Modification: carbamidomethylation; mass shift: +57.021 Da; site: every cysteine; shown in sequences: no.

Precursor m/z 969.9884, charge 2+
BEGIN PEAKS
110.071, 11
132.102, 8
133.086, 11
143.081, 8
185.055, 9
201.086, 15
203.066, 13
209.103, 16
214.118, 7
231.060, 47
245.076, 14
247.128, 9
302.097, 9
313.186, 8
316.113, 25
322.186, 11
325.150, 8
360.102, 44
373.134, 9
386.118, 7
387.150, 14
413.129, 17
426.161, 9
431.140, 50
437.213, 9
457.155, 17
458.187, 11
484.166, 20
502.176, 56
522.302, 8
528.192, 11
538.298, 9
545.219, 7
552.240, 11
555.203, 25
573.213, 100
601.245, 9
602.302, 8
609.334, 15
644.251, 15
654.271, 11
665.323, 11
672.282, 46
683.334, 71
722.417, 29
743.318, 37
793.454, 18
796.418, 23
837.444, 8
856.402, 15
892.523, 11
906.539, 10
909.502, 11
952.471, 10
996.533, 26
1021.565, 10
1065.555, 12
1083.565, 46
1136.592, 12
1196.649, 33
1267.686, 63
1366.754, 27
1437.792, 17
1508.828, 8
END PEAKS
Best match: DDEAAAVALSSLIHALDDL, probability 99%
Molecular formula: C83H135N21O32; Explained intensity: 78%; Protein match: X-ray repair cross-complementing protein 5 (XRCC5, P13010); Location: 369-387; Species: Homo sapiens
Fragment annotation: 132.102 is y1+; 247.128 is y2+; 683.334 is y6+; 796.418 is y7+; 909.502 is y8+; 996.533 is y9+; 1083.565 is y10+; 1196.649 is y11+; 1267.686 is y12+; 1366.754 is y13+; 1437.792 is y14+; 1508.828 is y15+; 231.060 is b2+; 360.102 is b3+; 431.140 is b4+; 502.176 is b5+; 573.213 is b6+; 672.282 is b7+; 743.318 is b8+; 856.402 is b9+; 665.323 is y6-H2O+; 1065.555 is y10-H2O+; 413.129 is b4-H2O+; 484.166 is b5-H2O+; 555.203 is b6-H2O+; 654.271 is b7-H2O+; 203.066 is a2+; 545.219 is a6+; 143.081 is AA internal; 201.086 is EA internal; 209.103 is HA internal; 214.118 is AAA internal; 245.076 is DE internal; 313.186 is AAAV internal; 316.113 is DEA internal; 322.186 is IHA internal; 387.150 is DEAA internal; 437.213 is HALD internal; 110.071 is imm H

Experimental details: The sample was sourced from Homo sapiens. Method used for fragmentation: HCD.